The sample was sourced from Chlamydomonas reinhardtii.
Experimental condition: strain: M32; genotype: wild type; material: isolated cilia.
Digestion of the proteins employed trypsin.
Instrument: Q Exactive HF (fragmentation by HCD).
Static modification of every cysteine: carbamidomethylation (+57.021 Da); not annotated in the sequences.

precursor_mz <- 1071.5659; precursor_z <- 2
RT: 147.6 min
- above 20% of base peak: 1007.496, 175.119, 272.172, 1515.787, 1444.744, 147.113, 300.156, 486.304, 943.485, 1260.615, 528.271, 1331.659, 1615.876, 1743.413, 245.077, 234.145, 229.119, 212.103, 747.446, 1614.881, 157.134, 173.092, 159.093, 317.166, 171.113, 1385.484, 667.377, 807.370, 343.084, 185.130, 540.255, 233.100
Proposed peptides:
* ALDEVVALASSHSDATLSSLR, probability 90%
Molecular formula: C90H152N26O34 | Mass error: +9.7 ppm | Explained intensity: 35% | Protein match: Flagellar radial spoke protein 2 (RSP2, Q6UBQ3) | Protein positions: 464-484 | Taxon: Chlamydomonas reinhardtii | Peptide ends: one end was not made by the enzyme
Explained peaks: 175.119 y1, 747.446 y7, 1260.615 y12, 1331.659 y13, 1444.744 y14, 1515.787 y15, 185.130 b2, 300.156 b3, 528.271 b5, 157.134 a2